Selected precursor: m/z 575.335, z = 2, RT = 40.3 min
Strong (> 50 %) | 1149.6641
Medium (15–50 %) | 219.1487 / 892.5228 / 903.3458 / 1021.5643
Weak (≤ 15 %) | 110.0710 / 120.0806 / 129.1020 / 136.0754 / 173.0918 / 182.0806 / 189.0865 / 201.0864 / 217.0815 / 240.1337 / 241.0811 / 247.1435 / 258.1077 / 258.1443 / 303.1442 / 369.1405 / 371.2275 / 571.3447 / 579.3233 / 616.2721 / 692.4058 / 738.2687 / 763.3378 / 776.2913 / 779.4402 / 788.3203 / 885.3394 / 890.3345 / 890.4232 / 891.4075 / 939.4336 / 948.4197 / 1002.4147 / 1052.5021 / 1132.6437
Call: KELSIAIRGY [98%]
Modified residues: none | Molecular formula: C52H88N14O15 | Bond coverage: 6 of 9 | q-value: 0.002 | Organism: Homo sapiens | Measured neutral mass: 1148.655 Da | Order taken from the database: A6-G9
Explained peaks:
| m/z | ion |
|---|---|
| 136.0754 | imm Y |
| 182.0806 | y1 |
| 240.1337 | b2-H2O |
| 258.1443 | b2 |
| 371.2275 | b3 |
| 571.3447 | b5 |
| 579.3233 | y5 |
| 692.4058 | y6 |
| 779.4402 | y7 |
| 892.5228 | y8 |
| 1021.5643 | y9 |
| 1149.6641 | precursor |

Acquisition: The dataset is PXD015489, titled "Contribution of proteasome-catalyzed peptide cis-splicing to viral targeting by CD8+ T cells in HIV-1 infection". This sample is of Homo sapiens origin. The sample: strain: C8166; material: T cell line cells; treatment: HIV-1 IIIB infection; extract: HLA class I-bound peptides (W6/32 immunoprecipitation). Protease digestion: not performed. Acquired on Orbitrap Fusion Lumos.